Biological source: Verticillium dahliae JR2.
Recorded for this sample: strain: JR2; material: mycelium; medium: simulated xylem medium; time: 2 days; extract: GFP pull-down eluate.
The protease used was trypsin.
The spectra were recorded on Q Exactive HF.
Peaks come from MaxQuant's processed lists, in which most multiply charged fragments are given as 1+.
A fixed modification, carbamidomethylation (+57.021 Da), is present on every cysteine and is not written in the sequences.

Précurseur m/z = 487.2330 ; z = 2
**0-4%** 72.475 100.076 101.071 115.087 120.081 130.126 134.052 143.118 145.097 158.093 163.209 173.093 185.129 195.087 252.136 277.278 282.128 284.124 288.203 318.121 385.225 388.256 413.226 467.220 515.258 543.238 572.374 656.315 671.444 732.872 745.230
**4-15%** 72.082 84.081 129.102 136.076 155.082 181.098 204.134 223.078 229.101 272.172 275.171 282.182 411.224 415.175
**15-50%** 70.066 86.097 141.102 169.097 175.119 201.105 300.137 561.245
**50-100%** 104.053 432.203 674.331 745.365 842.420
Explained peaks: y(1) = 175.119, y(3) = 432.203, y(4) = 561.245, y(5) = 674.331, y(6) = 745.365, y(7) = 842.420, b(2) = 229.101, b(3) = 300.137, b(4) = 413.226, y(1)-NH3 = 158.093, y(2)-NH3 = 318.121, y(3)-NH3 = 415.175, y(4)-H2O = 543.238, y(5)-H2O = 656.315, b(3)-H2O = 282.128, a(2) = 201.105, a(4) = 385.225, PA-CO internal = 141.102, PA internal = 169.097, AL internal = 185.129, PAL internal = 282.182, PALE internal = 411.224, immonium P = 70.066, immonium L/I = 86.097, immonium M = 104.053
Candidates:
1. MPALEPCR	0.99
Mods: only the fixed ones
Elemental formula: C40H68N12O12S2
Calculated mass: 972.4521 Da
Error: -0.7 ppm
Backbone bonds with an ion: 6 of 7
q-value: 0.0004
Observed mass: 972.451 Da